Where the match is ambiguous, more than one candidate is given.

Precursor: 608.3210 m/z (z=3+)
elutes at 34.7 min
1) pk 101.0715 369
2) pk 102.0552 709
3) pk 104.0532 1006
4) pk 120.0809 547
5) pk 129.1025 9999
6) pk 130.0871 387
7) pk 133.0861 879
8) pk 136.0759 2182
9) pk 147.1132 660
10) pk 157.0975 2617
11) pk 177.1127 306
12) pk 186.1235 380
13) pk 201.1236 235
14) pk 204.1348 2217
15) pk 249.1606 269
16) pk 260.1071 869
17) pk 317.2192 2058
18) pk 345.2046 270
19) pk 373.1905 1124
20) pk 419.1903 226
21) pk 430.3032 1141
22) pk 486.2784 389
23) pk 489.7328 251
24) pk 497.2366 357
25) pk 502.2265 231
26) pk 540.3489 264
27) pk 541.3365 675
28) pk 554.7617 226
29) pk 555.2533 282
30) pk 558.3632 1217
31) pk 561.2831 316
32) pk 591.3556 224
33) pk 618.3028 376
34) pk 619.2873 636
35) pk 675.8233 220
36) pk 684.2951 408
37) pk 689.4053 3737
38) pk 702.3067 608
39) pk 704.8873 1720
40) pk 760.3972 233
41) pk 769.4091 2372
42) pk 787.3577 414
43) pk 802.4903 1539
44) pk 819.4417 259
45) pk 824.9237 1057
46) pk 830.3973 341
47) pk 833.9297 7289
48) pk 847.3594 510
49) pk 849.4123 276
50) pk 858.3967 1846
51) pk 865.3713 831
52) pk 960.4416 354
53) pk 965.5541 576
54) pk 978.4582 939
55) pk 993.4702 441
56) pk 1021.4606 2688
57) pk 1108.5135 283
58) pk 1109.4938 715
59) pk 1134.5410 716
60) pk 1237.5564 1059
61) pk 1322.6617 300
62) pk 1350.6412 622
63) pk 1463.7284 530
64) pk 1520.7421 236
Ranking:
#1 GVEESREAYIMQILGK - 99%
Molecular formula: C79H131N21O26S
Monoisotopic mass: 1821.9295 Da
Intensity explained: 80%
Cleavages seen: 12 of 15
Protein: DNA-directed RNA polymerase subunit Rpo1N (rpoA1, Q6LXI8)
Position in protein: 699-714
Organism: Methanococcus maripaludis
Observed mass: 1821.941 Da
Interpreted peaks:
ion	m/z
a2+	129.10
y14++	833.93
y6+	689.41
b9+	1021.46
b2+	157.10
y13++	769.41
y2+	204.13
imm. Y	136.08
y3+	317.22
b8+	858.40
y12++	704.89
y7+	802.49
y5+	558.36
y4+	430.30
internal IMQ	373.19
y14-H2O++	824.92
imm. M	104.05
internal MQ	260.11
b10+	1134.54
imm. E	102.06
y5-NH3+	541.34
y1+	147.11
y8+	965.55
a9+	993.47
b7+	787.36
internal IMQI	486.28
y1-NH3+	130.09
y2-H2O+	186.12
imm. Q	101.07
a8+	830.40
y6++	345.20
y13-H2O++	760.40
b9-H2O++	502.23

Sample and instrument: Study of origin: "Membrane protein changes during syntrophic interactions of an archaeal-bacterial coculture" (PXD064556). Organisms in this study: Nitratidesulfovibrio vulgaris str. Hildenborough and Methanococcus maripaludis S2. Conditions of this sample: treatment: monoculture; material: whole cells; medium: CCMA medium, anaerobic, 37 °C; time: stationary phase. The proteins were cleaved with trypsin. Setup: Orbitrap Exploris 480, HCD.